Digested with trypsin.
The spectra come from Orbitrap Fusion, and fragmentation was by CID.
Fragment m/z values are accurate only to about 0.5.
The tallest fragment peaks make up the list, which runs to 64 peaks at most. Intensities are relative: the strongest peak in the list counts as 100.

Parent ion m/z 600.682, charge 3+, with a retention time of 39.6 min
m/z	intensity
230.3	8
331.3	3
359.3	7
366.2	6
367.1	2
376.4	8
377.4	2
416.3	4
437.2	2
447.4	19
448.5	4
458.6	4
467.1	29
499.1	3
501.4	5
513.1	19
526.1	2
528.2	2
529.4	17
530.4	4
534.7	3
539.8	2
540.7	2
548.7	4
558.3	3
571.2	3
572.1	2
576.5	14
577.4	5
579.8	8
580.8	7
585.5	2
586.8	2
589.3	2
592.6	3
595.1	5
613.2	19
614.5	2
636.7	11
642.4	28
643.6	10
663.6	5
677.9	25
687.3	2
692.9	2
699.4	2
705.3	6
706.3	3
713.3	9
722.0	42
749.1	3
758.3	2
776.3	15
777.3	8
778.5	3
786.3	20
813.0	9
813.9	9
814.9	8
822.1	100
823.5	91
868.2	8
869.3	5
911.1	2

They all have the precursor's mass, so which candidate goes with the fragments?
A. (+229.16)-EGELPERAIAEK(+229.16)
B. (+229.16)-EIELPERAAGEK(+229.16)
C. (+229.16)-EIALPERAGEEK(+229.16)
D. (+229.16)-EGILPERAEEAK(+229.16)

D fits best. Count of matched b and y ions: 9 for A, 4 for B, 3 for C and 19 for D.

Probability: 99%
Identified fragments:
a1 331.3
y1 376.4
y1 iso1 377.4
b2 416.3
y2 447.4
y2 iso1 448.5
y6²⁺ 467.1
a3 501.4
b7²⁺ 513.1
b3 529.4
b3 iso1 530.4
y3-H2O 558.3
y3 576.5
y3 iso1 577.4
y8²⁺ 579.8
b9²⁺ 613.2
y9²⁺ 636.7
b4 642.4
b4 iso1 643.6
b10²⁺ 677.9
y10²⁺ 692.9
y4 705.3
y4 iso1 706.3
b11²⁺ 713.3
y5 776.3
y5 iso1 777.3